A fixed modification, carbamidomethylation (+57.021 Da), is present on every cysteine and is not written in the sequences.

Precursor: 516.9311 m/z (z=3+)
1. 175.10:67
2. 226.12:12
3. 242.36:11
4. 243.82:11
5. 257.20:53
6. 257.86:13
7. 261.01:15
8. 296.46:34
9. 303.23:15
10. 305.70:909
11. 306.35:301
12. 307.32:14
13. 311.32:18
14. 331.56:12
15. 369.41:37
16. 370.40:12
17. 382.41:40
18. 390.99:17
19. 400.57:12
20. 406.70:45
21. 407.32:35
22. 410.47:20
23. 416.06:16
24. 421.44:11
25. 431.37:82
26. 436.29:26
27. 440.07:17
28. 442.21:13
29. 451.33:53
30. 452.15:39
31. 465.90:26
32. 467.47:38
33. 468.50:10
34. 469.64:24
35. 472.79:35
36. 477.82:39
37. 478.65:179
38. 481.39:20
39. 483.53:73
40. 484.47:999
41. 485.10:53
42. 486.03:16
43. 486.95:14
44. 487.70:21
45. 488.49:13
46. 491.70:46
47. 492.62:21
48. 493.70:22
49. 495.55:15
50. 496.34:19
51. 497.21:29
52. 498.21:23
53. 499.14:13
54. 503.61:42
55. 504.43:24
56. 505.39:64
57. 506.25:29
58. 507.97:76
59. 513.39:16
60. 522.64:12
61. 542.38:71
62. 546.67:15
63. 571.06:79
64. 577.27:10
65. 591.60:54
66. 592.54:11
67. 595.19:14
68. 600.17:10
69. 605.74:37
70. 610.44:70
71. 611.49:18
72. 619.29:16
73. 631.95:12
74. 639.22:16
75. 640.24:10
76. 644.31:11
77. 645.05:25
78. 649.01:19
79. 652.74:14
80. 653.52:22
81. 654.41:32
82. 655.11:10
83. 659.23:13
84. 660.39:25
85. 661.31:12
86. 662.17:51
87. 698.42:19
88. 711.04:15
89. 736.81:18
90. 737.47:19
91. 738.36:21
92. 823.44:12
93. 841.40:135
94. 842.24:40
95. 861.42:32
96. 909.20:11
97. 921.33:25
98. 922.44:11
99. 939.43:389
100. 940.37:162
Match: KLS[Phospho]VGGDSDPPLKR
How sure: probable
Chemical formula: C63H110N19O24P; Theoretical neutral mass: 1547.7709 Da; Mass error: +0.4 ppm; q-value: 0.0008; Source protein: Zinc finger CCCH domain-containing protein 11A (Zc3h11a, Q6NZF1); Neutral mass: 1547.771 Da
Marked peaks:
y1: 175.10
y5 2+: 305.70
b7 2+: 369.41
y7 2+: 406.70
prec-H3PO4 3+: 484.47
y5: 610.44
y5 isotope: 611.49
y12 2+: 654.41
b9-H3PO4: 841.40
b9-H3PO4 isotope: 842.24
b9: 939.43
b9 isotope: 940.37

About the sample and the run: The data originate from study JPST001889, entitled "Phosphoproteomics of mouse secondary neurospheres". The sample was taken from Mus musculus. Proteins extracted from secondary neurospheres, digested, phosphopeptides enriched by HAMMOC (hydroxy acid-modified metal oxide chromatography), label-free nanoLC-MS/MS on LTQ Orbitrap, Mascot search, phosphopeptide peak areas clustered. Digestion: trypsin. The experiment used LTQ Orbitrap as its mass spectrometer. Expect fragment mass errors of up to 0.5 m/z.